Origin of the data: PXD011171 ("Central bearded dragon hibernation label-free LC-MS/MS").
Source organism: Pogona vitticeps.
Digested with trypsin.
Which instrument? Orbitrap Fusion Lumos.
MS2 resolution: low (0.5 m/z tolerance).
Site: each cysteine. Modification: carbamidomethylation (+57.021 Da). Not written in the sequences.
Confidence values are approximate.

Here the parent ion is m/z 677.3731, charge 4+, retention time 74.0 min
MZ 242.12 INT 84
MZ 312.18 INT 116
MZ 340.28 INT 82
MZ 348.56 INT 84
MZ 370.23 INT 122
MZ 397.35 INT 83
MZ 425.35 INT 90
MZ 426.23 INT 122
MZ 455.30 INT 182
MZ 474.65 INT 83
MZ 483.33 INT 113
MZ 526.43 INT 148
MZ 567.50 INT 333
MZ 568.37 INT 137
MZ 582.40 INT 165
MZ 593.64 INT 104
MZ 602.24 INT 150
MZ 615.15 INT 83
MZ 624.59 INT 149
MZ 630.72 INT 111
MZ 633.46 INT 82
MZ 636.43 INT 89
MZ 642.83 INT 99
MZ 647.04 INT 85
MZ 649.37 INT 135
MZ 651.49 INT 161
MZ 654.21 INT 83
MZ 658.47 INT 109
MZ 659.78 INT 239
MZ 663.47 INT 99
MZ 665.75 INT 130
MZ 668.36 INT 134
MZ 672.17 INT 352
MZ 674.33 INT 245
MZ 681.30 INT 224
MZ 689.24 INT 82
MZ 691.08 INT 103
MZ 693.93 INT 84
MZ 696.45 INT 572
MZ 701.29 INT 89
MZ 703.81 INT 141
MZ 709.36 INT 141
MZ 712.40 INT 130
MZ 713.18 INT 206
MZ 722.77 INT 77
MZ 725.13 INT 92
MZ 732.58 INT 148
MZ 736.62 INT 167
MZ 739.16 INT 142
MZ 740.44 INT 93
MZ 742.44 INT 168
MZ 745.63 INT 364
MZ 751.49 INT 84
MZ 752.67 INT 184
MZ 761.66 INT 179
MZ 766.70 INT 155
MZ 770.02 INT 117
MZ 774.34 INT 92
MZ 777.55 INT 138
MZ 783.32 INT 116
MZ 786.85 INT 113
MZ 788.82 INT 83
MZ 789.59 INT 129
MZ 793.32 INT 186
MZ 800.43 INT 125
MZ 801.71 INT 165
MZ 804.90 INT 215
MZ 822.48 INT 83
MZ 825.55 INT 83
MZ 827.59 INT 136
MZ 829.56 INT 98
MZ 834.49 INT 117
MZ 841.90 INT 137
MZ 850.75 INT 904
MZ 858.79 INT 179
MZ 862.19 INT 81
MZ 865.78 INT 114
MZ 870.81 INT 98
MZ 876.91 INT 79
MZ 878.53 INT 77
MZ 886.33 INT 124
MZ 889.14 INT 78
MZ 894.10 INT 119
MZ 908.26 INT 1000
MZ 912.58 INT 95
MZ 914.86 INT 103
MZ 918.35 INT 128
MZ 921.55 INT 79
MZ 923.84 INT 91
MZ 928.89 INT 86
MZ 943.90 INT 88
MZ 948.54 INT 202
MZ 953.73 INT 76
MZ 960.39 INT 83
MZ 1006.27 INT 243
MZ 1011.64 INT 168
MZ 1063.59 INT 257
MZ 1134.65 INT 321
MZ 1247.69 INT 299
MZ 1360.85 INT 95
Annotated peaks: 908.26: y15²⁺, 850.75: y14²⁺, 696.45: b6, 745.63: y12²⁺, 567.50: y14³⁺, 1134.65: y9, 1247.69: y10, 1063.59: y8, 1006.27: y17²⁺, 948.54: y7, 455.30: a4, 582.40: b5, 526.43: y4, 712.40: y5, 370.23: b3, 483.33: b4, 1360.85: y11, 425.35: y3, 242.12: b2, 822.48: b15²⁺ or y21³⁺
Best hit: LQQIVNPVDPLEILADVHWTHIR - 99%
Calculated mass: 2705.4653 Da
Error: -0.7 ppm
Explained intensity: 37%
Backbone bonds with an ion: 16 of 22
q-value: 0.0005
Source protein: F-actin-monooxygenase MICAL3 isoform X1 (MICAL3, A0ABM5GE47)
Position in protein: 1246-1268
Observed mass: 2705.463 Da
Stretches of unproven order: L1-Q2, P7-V8, P10-L11, V17-H18, H21-R23